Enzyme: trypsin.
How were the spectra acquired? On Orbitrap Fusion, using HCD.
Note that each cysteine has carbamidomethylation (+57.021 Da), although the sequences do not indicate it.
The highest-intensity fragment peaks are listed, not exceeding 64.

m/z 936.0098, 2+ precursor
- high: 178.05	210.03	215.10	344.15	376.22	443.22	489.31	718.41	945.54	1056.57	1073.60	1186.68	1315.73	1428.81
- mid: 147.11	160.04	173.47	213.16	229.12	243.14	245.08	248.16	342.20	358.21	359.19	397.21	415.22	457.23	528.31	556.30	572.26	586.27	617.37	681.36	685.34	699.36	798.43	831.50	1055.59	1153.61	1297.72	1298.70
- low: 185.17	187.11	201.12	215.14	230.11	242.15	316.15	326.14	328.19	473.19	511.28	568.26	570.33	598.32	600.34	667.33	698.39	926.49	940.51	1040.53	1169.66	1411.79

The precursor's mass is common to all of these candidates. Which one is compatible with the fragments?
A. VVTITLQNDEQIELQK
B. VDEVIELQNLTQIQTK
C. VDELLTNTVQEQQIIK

Chosen: B (VDEVIELQNLTQIQTK). Matched b and y ion counts: 1 for A, 21 for B and 4 for C.

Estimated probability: 0.99
Annotation:
147.11: y1
185.17: internal VI-CO
187.11: a2
201.12: internal EV-CO
213.16: internal VI
215.10: b2
215.14: internal LT
229.12: internal EV
230.11: internal TQ
242.15: internal LQ
243.14: internal IE
245.08: internal DE
248.16: y2
316.15: a3
326.14: b3-H2O
342.20: internal EVI
344.15: b3
358.21: y3-H2O
359.19: y3-NH3
376.22: y3
415.22: a4
443.22: b4
457.23: internal DEVI
489.31: y4
528.31: a5
556.30: b5
600.34: y5-NH3
617.37: y5
667.33: b6-H2O
685.34: b6
718.41: y6
798.43: b7
831.50: y7
926.49: b8
945.54: y8
1040.53: b9
1055.59: y9-H2O
1056.57: y9-NH3
1073.60: y9
1153.61: b10
1169.66: y10-NH3
1186.68: y10
1297.72: y11-H2O
1298.70: y11-NH3
1315.73: y11
1411.79: y12-NH3
1428.81: y12